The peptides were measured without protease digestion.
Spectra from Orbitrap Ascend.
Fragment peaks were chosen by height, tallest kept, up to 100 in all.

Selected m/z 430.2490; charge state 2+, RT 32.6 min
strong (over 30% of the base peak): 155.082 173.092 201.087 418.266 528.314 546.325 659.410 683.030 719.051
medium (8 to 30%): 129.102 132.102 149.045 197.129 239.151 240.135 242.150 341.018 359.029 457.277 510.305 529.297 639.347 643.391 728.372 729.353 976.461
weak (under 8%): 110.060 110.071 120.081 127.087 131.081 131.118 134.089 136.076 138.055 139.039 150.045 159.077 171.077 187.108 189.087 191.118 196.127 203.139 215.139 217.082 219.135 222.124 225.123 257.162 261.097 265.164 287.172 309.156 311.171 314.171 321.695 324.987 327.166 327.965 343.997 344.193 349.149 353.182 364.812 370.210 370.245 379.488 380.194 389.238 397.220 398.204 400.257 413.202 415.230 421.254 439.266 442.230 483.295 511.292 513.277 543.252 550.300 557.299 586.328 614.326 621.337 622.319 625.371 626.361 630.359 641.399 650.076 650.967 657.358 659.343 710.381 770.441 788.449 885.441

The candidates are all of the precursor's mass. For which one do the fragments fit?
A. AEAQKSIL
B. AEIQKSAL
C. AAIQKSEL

Chosen: B (AEIQKSAL).

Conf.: 99%
Ion assignments: 131.081 int SA-CO, 132.102 y1, 159.077 int SA, 173.092 a2, 201.087 b2, 203.139 y2, 242.150 int IQ, 257.162 int QK, 287.172 int KSA, 314.171 b3, 321.695 y6-NH3++, 344.193 int QKS, 370.245 int IQK, 400.257 y4-H2O, 415.230 int QKSA, 418.266 y4, 442.230 b4, 457.277 int IQKS, 528.314 y5-H2O, 529.297 y5-NH3, 546.325 y5, 639.347 b6-H2O, 641.399 y6-H2O, 657.358 b6, 659.410 y6, 710.381 b7-H2O, 770.441 y7-H2O, 788.449 y7